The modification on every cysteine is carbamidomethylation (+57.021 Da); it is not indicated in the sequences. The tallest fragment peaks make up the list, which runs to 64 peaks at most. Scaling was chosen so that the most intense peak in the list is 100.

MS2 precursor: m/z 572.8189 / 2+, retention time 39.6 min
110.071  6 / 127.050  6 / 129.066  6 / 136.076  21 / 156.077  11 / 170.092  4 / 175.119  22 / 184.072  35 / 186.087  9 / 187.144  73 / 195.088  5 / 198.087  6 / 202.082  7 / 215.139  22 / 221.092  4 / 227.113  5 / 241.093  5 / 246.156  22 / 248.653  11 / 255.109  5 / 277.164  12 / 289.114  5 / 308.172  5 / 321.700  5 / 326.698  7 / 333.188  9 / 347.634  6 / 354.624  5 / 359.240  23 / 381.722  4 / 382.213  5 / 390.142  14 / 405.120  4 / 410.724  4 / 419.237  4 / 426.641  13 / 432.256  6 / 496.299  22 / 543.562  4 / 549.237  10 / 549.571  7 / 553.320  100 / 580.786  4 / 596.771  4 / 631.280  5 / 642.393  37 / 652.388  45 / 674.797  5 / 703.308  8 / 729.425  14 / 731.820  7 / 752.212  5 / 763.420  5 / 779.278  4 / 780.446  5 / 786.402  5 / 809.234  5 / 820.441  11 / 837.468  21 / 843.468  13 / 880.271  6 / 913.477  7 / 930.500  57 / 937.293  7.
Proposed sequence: TLSNSPLVTGR
Certainty: high
Calculated monoisotopic mass: 1143.6248 Da
Mass error: -1.3 ppm
Share of listed intensity explained: 32%
Bond coverage: 7 of 10
Species: Phaffia rhodozyma
Measured neutral mass: 1143.623 Da
Peak labels: 175.119 is y1+, 187.144 is a2+, 215.139 is b2+, 289.114 is int SNS, 321.700 is y6++, 333.188 is y3+, 432.256 is y4+, 642.393 is y6+, 729.425 is y7+, 843.468 is y8+, 913.477 is y9-NH3+, 930.500 is y9+

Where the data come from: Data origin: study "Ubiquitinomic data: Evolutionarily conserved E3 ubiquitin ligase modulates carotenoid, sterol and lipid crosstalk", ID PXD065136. The sample was taken from Phaffia rhodozyma. The proteins underwent trypsin digestion. MS instrument: Q Exactive HF-X | fragmentation: HCD.